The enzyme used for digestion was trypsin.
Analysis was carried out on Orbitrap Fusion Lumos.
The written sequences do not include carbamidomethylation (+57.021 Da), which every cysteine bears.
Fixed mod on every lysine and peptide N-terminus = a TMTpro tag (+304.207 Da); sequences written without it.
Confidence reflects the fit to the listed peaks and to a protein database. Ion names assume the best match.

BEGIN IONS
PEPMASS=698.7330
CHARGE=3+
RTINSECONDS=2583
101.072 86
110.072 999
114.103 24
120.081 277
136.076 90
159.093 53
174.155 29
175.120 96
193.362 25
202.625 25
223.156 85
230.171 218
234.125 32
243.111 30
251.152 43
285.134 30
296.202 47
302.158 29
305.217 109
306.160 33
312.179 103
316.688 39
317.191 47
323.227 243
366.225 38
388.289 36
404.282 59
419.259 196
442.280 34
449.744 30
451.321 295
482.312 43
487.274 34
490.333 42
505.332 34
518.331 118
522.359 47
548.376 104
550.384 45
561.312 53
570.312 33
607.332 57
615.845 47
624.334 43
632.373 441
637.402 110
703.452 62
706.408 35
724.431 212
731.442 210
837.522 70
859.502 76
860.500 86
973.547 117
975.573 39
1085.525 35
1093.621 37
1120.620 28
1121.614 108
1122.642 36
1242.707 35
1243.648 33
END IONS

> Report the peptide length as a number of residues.
Number of residues: 12.

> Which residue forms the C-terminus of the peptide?
Lysine [K].

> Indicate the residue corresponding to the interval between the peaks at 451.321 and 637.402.
It works out to 186.081, which fits tryptophan (W) (residue mass 186.079).

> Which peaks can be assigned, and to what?
* 101.07 = immonium Q
* 110.07 = immonium H
* 120.08 = immonium F
* 159.09 = immonium W
* 223.16 = HI-CO internal
* 243.11 = QN internal
* 251.15 = HI internal
* 305.22 = intact tag
* 419.26 = b1
* 451.32 = y1
* 490.33 = a2
* 518.33 = b2
* 632.37 = b3
* 637.40 = y2
* 703.45 = a4
* 724.43 = y3
* 731.44 = b4
* 837.52 = y4
* 859.50 = b5
* 973.55 = b6
* 1120.62 = b7

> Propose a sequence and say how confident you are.
NVNVQNFHISWK
Match confidence: secure